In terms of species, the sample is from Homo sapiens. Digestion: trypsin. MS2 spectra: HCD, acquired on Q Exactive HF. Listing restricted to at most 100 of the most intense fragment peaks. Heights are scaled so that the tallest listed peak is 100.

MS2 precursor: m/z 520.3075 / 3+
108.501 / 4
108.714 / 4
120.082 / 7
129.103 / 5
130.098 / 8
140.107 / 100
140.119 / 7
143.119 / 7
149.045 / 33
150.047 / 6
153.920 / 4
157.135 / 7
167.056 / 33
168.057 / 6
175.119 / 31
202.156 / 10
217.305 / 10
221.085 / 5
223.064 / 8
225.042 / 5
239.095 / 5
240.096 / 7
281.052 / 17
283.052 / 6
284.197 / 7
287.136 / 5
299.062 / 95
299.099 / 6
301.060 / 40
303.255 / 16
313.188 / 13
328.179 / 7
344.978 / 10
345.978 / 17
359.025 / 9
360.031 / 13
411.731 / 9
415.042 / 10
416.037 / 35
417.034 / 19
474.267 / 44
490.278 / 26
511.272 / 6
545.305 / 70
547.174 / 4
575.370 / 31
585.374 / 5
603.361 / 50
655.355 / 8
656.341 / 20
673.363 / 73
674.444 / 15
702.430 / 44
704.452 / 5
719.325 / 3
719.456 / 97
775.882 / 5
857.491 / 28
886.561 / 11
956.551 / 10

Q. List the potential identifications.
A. RYIGIVK(+56.03)QAGLER
Probability: 0.90

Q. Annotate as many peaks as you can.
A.
ion	m/z
y6	673.363
y5	545.305
b5	603.361
y4	474.267
b6	702.430
a5	575.370
y1	175.119
y7	857.491
b4	490.278
y6-NH3	656.341
y8	956.551
y6-H2O	655.355
y6-H2O 2+	328.179
int(IGI)	284.197
y2-NH3	287.136

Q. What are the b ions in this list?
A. b4, b5 and b6.

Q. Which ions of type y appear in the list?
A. y1, y4, y5, y6, y7 and y8.

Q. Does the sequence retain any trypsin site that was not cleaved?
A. 1 (after R1).